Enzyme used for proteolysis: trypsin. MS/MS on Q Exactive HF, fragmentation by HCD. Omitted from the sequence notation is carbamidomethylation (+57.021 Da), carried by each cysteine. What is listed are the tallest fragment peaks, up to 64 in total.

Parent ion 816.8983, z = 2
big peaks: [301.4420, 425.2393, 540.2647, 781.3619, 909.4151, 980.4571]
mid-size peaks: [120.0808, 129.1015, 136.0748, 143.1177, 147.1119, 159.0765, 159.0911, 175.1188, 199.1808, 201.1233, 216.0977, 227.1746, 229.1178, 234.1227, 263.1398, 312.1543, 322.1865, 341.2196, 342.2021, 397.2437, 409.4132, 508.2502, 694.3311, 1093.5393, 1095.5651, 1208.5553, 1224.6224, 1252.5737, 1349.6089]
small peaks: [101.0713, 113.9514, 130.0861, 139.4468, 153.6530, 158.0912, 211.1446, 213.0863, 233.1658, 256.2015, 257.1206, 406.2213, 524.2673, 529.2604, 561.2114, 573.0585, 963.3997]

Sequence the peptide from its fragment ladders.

Precursor record: m/z 816.8983 | charge 2+ | neutral mass 1631.782 Da.

y series read C-terminus first; origin at water plus a proton (19.018):
y1 175.1188: +156.1010 = R
y2 322.1865: +147.0677 = F
y(n) 508.2502: +186.0637 = a gap that could be W, or A + D, or E + G
y(n) 694.3311: +186.0809 = W
y(n) 781.3619: +87.0308 = S
y(n) 909.4151: +128.0532 = Q
y(n) 980.4571: +71.0420 = A
y(n) 1093.5393: +113.0822 = L/I
y(n) 1208.5553: +115.0160 = D
Gap between the last y ion and the whole peptide (MH+): 424.23 = residues left unassigned

b series from the N-terminal end, starting value H+ (1.007):
b(n) 312.1543: +311.1470 = residues left unassigned
b(n) 425.2393: +113.0850 = L/I
b(n) 540.2647: +115.0254 = D

What the steps support is {311.1470}LDLAQSW{186.0637}FR; they leave the rest open. L is written for L/I.

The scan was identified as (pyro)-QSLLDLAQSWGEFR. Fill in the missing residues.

Gap 311.1470 -> (pyro)-QSL (311.148)
Gap 186.0637 -> GE (186.064)
Total: 1631.794 Da calculated, 1631.782 Da from the precursor.

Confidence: 0.90
Identified fragments: b5+ 540.2647 | y8+ 980.4571 | y6+ 781.3619 | b4+ 425.2393 | y7+ 909.4151 | imm. F 120.0808 | y10+ 1208.5553 | y2+ 322.1865 | y9+ 1093.5393 | a4+ 397.2437 | y4+ 508.2502 | int. LL-CO 199.1808 | y1+ 175.1188 | int. LLD 342.2021 | y5+ 694.3311 | b3+ 312.1543 | int. LD 229.1178 | int. QS 216.0977 | int. LL 227.1746 | int. SL 201.1233 | imm. W 159.0911 | y1-NH3+ 158.0912 | imm. Q 101.0713